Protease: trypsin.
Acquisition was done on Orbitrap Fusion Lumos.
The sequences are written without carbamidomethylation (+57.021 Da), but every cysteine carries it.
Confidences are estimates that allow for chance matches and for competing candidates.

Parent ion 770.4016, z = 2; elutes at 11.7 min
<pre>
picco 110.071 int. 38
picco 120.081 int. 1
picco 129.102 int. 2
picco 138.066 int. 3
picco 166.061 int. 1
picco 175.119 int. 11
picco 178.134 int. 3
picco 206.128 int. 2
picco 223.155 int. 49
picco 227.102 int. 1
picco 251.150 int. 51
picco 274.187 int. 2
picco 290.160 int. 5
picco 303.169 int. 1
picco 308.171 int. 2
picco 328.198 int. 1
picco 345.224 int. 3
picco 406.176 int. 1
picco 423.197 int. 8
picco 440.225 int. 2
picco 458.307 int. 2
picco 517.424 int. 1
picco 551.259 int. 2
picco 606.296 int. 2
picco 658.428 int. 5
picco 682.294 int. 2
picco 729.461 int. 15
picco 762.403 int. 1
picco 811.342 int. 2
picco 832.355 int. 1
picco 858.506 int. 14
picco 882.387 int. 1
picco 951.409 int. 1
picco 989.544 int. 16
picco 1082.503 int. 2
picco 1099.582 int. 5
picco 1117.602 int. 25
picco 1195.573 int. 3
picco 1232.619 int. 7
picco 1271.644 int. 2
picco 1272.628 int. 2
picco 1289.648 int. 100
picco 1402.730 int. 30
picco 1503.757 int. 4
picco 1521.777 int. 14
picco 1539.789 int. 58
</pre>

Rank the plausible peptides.
HLGDQMEASLLAVR
Confidence in the match: confident

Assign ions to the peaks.
  110.071 Imm-H
  175.119 y1
  223.155 a2
  251.150 b2
  274.187 y2
  290.160 b3-18
  308.171 b3
  328.198 y3-17
  345.224 y3
  406.176 b7^2
  423.197 b4
  458.307 y4
  551.259 b5
  658.428 y6
  682.294 b6
  729.461 y7
  811.342 b7
  858.506 y8
  989.544 y9
  1082.503 b10
  1099.582 y10-18
  1117.602 y10
  1195.573 b11
  1232.619 y11
  1271.644 y12-18
  1272.628 y12-17
  1289.648 y12
  1402.730 y13
  1539.789 prec

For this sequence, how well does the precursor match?
Error in ppm: +0.7 (calculated m/z 770.4010).

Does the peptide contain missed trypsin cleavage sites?
None present.

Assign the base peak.
Peak at m/z 1289.648, assigned y12: the last 12 residues (GDQMEASLLAVR), charge 1+.